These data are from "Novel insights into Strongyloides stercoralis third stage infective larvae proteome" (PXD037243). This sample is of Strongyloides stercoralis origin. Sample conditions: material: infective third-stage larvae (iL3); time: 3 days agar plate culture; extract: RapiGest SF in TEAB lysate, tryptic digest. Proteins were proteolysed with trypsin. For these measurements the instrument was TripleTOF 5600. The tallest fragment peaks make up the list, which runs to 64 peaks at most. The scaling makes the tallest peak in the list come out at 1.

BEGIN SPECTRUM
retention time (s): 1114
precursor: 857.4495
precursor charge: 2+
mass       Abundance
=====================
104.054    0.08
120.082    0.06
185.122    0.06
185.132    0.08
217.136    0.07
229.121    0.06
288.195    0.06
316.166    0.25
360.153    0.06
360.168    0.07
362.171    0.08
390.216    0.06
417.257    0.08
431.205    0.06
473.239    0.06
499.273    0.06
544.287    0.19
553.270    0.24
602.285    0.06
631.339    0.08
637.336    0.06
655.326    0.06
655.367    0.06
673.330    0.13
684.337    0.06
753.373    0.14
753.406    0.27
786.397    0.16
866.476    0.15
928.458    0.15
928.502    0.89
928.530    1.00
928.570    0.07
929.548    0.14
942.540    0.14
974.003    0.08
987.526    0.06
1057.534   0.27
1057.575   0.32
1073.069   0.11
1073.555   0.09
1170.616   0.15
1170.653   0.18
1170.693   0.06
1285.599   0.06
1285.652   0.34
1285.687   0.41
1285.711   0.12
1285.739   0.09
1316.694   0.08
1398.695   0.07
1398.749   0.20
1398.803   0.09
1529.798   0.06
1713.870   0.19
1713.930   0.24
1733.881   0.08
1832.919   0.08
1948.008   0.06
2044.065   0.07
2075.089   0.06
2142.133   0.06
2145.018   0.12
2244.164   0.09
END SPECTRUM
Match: ALMIDLEPTVVDEIR [90%]
PTMs: none
Elemental formula: C75H128N18O25S
Theoretical neutral mass: 1712.9019 Da
Precursor error: -10.2 ppm
Observed mass: 1712.884 Da
Order taken from the database: A1-L2, P8-V10, V11-R15
Fragment matches: 104.054 [imm M], 185.132 [b2], 316.166 [b3], 473.239 [int. LMID], 544.287 [b5], 631.339 [y5], 786.397 [b7], 928.502 [y8], 1057.534 [y9], 1170.653 [y10], 1285.652 [y11], 1398.749 [y12], 1529.798 [y13]